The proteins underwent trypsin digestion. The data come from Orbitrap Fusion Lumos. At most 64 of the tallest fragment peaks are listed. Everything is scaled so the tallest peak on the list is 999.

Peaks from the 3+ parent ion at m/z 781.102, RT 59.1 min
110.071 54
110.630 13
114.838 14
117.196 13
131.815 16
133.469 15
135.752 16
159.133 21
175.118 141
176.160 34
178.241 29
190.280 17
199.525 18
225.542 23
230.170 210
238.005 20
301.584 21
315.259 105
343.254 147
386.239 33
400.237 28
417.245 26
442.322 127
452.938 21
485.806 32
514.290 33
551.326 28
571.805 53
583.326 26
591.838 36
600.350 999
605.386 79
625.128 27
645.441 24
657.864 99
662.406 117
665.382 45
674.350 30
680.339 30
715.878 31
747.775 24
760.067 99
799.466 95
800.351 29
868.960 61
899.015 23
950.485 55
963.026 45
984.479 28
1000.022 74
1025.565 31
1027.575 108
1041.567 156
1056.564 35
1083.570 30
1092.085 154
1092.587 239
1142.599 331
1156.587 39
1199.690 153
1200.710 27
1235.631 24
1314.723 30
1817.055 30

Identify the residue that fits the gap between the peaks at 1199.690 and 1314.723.
The step is 115.033; aspartate (D) has residue mass 115.027 and matches it.

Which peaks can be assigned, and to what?
175.12 y1, 417.25 y3, 674.35 y5, 1199.69 y8, 600.35 y8++, 1314.72 y9, 657.86 y9++, 868.96 y13++, 950.49 y14++, 1000.02 y15++, 343.25 b1, 442.32 b2, 605.39 b3, 662.41 b4, 799.47 b5, 400.24 b5++, 1027.58 b7, 514.29 b7++, 1142.60 b8, 571.81 b8++, 963.03 b13++, 591.84 y8-NH3++, 315.26 a1, 110.07 Imm-H, 230.17 cleaved tag

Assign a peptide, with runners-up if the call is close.
[+229.1629]-IVYGHLDDPAK[+229.1629]QEIER - 0.99

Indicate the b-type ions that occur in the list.
b1, b2, b3, b4, b5, b7, b8 and b13.

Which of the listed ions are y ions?
y1, y3, y5, y8, y9, y13, y14 and y15.

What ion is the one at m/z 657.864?
The identity of the m/z 657.864 peak is y9++: the last 9 residues (DPAKQEIER), charge 2+.